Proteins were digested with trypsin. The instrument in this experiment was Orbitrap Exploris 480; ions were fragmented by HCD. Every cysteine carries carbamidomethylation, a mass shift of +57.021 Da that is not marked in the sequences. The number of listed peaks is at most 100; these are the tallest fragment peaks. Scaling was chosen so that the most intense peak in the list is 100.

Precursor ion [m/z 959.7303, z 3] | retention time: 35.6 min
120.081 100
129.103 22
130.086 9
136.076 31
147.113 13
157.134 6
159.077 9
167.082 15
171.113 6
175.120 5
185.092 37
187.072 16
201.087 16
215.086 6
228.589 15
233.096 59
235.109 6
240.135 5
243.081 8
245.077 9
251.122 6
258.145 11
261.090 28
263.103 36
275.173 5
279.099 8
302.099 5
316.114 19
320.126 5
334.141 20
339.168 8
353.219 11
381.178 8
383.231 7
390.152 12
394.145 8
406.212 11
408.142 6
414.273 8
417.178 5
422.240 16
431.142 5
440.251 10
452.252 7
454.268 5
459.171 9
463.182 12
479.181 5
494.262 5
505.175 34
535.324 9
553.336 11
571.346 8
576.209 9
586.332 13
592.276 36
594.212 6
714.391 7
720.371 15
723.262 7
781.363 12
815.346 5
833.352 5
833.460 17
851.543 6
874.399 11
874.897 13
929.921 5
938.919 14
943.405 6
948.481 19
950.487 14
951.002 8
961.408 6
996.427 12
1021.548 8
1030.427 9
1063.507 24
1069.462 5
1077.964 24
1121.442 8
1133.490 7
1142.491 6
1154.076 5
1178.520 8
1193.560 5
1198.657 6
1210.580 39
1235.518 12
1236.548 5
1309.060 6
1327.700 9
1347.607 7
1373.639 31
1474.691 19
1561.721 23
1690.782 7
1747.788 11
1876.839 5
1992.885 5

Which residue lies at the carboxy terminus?
Residue: lysine (K).

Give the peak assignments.
120.081 (immonium F) | 129.103 (y1-18) | 130.086 (y1-17) | 136.076 (immonium Y) | 147.113 (y1) | 159.077 (internal-DA-28) | 187.072 (internal-DA) | 201.087 (internal-AE) | 233.096 (a2) | 235.109 (internal-FD-28) | 243.081 (b2-18) | 245.077 (internal-DE) | 258.145 (y2-17) | 261.090 (b2) | 263.103 (internal-FD) | 275.173 (y2) | 279.099 (internal-YD) | 302.099 (internal-DEG) | 316.114 (internal-DAE) | 334.141 (internal-FDA) | 390.152 (b3-18) | 394.145 (internal-MFD) | 406.212 (y3) | 408.142 (internal-EYD) | 431.142 (internal-DEGE) | 463.182 (internal-FDAE) | 479.181 (internal-DAEY) | 505.175 (b4-18) | 576.209 (b5-18) | 592.276 (y5) | 720.371 (y6) | 723.262 (b6) | 781.363 (y13^2) | 833.460 (y7) | 874.399 (y15^2) | 874.897 (y15^2 iso1) | 929.921 (y16-18^2) | 938.919 (y16^2) | 948.481 (y8) | 996.427 (y17^2) | 1063.507 (y9) | 1069.462 (y18-17^2) | 1077.964 (y18^2) | 1133.490 (y19-18^2) | 1142.491 (y19^2) | 1193.560 (y10-17) | 1210.580 (y10) | 1235.518 (y21^2) | 1309.060 (y22^2) | 1373.639 (y11) | 1474.691 (y12) | 1561.721 (y13) | 1690.782 (y14) | 1747.788 (y15) | 1876.839 (y16)

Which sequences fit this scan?
EMFDAEYDEGESTYFDDLKGEMQK (near certain, 99%)

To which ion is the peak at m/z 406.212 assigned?
The signal at m/z 406.212 is annotated y3: the last 3 residues (MQK), charge 1+.